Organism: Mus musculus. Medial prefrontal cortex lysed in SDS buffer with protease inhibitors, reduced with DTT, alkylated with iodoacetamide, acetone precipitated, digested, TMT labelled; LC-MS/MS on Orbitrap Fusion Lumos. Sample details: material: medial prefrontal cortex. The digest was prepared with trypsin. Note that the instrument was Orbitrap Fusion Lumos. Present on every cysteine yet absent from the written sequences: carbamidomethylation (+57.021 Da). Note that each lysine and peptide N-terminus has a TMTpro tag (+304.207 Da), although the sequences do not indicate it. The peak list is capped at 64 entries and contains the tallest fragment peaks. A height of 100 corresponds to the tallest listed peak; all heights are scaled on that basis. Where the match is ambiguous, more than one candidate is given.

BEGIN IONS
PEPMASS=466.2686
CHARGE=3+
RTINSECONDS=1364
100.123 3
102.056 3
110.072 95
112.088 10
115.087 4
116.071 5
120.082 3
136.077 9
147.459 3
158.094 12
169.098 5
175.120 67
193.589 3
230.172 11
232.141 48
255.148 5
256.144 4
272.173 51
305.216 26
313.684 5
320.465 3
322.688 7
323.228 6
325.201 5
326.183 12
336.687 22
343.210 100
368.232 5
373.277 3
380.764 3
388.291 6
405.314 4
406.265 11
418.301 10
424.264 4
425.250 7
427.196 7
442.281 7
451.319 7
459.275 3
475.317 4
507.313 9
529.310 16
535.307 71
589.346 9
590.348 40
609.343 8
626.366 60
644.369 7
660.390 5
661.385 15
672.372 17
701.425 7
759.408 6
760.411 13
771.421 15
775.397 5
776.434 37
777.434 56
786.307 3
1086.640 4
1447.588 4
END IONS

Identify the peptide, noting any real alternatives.
TEHVPSGPLR
Certainty: 95%

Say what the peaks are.
110.072 immonium H, 535.307 b2, 175.120 y1, 626.366 y6, 305.216 cleaved tag, 336.687 b3^2, 672.372 b3, 529.310 y5, 158.094 y1-NH3, 406.265 b1, 112.088 immonium R-NH3, 507.313 a2, 609.343 y6-NH3, 644.369 a3, 442.281 y4, 425.250 y4-NH3, 313.684 y6^2, 368.232 y3-NH3, 102.056 immonium E

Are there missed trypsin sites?
Zero.